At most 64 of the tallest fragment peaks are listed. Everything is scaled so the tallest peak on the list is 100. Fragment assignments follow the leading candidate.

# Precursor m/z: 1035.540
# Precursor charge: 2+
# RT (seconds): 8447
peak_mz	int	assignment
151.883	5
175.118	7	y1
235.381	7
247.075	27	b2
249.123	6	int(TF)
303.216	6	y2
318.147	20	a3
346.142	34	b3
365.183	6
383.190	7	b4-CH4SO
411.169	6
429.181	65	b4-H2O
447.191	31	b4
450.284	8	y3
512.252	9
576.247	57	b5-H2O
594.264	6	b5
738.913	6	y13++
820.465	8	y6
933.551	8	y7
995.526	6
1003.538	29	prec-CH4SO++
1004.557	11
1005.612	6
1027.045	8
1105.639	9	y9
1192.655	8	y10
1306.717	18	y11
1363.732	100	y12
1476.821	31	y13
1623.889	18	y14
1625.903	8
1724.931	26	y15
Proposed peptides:
* [+27.9949]-M[+15.9949]AVTFIGNSTAIQELFKR: 90%
Calculated monoisotopic mass: 2069.0616 Da
Matched intensity: 88%
Bonds covered: 13 of 17
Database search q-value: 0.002
Organism: Homo sapiens

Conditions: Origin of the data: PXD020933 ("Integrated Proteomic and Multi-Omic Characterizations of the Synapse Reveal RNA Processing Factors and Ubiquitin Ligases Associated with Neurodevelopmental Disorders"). Species listed for the study: Homo sapiens and Mus musculus. Conditions of this sample: material: fetal cortex; time: third trimester; extract: postsynaptic density fraction. Enzymatic digestion was performed using trypsin. These are HCD spectra acquired on Q Exactive.